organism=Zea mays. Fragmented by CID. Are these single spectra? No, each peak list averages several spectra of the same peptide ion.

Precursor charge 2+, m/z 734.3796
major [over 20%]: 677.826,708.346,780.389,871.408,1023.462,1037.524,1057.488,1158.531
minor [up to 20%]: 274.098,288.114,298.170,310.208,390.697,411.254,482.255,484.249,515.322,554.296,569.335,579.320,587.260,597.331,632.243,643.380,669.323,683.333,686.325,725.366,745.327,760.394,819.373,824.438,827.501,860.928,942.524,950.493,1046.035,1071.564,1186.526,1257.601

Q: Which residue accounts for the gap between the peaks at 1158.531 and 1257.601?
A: Observed 99.070, residue mass 99.068, matched to valine (V).

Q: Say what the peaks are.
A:
298.170  internal PVT
310.208  b3
411.254  b4
482.255  y4
484.249  internal PVTW
569.335  a5
579.320  b5-H2O
597.331  b5
677.826  y11++
708.346  y6
725.366  prec-H2O++
760.394  b6
871.408  y7
1057.488  y8
1158.531  y9
1257.601  y10

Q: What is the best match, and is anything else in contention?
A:
1. LPVTWYPESFTK | 0.99

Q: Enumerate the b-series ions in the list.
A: b3, b4, b5 and b6.

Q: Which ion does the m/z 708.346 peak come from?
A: m/z 708.346 represents y6, namely the last 6 residues (PESFTK), charge 1+.

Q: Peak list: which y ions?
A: y4, y6, y7, y8, y9, y10 and y11.